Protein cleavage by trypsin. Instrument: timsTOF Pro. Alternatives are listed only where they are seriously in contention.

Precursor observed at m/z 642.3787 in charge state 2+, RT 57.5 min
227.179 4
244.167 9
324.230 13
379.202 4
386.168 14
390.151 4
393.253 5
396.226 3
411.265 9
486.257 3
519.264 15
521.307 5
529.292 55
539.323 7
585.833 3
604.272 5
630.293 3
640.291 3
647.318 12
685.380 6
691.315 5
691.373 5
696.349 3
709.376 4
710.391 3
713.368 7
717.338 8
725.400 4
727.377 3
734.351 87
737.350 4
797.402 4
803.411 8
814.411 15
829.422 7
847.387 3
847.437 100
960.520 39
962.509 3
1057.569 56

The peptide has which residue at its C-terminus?
The residue is lysine (K).

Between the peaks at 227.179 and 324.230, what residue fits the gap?
The two peaks differ by 97.051; this matches proline (P), residue mass 97.053.

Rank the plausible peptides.
IIPLISQC(+71.04)TPK
Confidence: 0.99

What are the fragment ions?
227.179 -> b2; 244.167 -> y2; 324.230 -> b3; 411.265 -> PLIS internal; 519.264 -> y4; 529.292 -> y9^2; 539.323 -> PLISQ internal; 585.833 -> y10^2; 630.293 -> y5-NH3; 647.318 -> y5; 713.368 -> PLISQC(+71.04) internal; 734.351 -> y6; 829.422 -> y7-H2O; 847.437 -> y7; 960.520 -> y8; 1057.569 -> y9

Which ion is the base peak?
The identity of the m/z 847.437 peak is y7: the last 7 residues (ISQCTPK), charge 1+.

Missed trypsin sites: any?
Missed cleavages: none.

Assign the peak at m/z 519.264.
The annotation at m/z 519.264 is y4, which stands for the last 4 residues (CTPK), charge 1+.

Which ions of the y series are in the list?
y2, y4, y5, y6, y7, y8, y9 and y10.